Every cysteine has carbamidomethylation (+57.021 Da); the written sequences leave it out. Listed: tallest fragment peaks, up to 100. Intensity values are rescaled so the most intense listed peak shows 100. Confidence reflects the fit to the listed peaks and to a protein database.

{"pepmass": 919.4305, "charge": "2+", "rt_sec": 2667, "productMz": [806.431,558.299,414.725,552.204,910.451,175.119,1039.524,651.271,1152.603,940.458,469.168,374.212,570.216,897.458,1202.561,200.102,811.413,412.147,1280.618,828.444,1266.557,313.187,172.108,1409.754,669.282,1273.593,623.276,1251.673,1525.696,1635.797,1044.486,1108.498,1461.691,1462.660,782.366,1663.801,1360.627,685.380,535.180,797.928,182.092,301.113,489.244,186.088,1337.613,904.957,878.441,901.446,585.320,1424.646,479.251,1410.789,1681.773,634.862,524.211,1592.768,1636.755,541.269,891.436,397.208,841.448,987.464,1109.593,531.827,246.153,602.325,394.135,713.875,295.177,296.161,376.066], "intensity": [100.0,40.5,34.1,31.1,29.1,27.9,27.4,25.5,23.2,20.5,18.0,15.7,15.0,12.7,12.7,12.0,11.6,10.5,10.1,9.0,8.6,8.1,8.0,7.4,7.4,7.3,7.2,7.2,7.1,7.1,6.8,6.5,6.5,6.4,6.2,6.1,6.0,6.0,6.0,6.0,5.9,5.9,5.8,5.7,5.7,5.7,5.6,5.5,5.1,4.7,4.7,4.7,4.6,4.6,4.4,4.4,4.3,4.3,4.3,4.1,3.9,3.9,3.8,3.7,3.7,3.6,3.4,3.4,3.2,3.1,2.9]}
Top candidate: QAITSAGTGCM(ox)AALDAQR
Estimated confidence: very high, 99%
Modified residues: oxidation on M11
Calculated monoisotopic mass: 1836.8458 Da
Precursor error: +0.3 ppm
Bond coverage: 11 of 17
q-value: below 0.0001
Protein: Thioredoxin reductase (trxB, Q1LQK6)
Protein's organism: Cupriavidus metallidurans
Peak identities: y(1) (175.119); y(3) (374.212); y(4) (489.244); y(5) (602.325); y(8) (891.436); y(10) (1108.498); y(12) (1266.557); y(13) (1337.613); y(14) (1424.646); y(15) (1525.696); b(2) (200.102); b(3) (313.187); y(9)-CH4SO (987.464); y(10)-CH4SO (1044.486); y(12)-CH4SO (1202.561); y(13)-CH4SO (1273.593); y(14)-CH4SO (1360.627); b(2)-H2O (182.092); b(3)-H2O (295.177); b(3)-NH3 (296.161); b(4)-NH3 (397.208); a(2) (172.108)

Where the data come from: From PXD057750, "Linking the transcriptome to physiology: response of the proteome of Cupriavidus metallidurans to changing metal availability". Sample organism: Cupriavidus metallidurans CH34. Recorded for this sample: medium: Tris-buffered mineral salt medium with sodium gluconate. Enzymatic digestion was performed using trypsin. Note that the data were acquired on Orbitrap Exploris 480 with HCD fragmentation.